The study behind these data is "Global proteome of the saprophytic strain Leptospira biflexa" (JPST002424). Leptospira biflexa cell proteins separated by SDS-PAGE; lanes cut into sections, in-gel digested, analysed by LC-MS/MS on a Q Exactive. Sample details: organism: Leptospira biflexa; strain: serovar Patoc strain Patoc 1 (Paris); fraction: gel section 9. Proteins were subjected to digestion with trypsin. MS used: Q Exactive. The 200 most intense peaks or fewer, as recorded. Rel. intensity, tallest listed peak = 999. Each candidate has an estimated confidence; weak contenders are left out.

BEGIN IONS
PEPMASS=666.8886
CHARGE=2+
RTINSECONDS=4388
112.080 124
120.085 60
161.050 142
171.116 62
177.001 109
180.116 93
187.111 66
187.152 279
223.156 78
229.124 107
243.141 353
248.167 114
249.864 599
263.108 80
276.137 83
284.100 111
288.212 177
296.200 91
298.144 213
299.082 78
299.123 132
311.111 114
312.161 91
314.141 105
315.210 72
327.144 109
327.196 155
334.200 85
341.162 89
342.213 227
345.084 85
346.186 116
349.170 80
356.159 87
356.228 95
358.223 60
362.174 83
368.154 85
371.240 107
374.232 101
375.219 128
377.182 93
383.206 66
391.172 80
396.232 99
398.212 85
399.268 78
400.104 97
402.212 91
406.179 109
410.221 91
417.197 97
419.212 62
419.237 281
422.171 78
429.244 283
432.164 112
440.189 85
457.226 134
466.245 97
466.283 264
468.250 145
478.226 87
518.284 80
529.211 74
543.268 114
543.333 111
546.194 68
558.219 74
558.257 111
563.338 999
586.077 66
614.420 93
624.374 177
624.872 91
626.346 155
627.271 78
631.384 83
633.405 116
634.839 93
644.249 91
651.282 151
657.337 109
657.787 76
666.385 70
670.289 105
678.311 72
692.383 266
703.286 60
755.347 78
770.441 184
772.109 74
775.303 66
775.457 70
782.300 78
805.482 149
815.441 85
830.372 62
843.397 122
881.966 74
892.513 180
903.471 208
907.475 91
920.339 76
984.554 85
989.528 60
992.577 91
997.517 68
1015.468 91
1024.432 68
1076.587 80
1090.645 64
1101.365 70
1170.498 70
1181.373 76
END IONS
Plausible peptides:
  LEVVSLEPPPPR [0.99]
Explained intensity: 22%
Order not shown by the fragments: L1-E2, P9-R12
Peaks accounted for: 243.141 (b2) | 342.213 (b3) | 399.268 (internal-VVSL) | 429.244 (internal-VSLE) | 466.283 (y4) | 563.338 (y5) | 692.383 (y6) | 770.441 (b7) | 805.482 (y7) | 892.513 (y8) | 1090.645 (y10)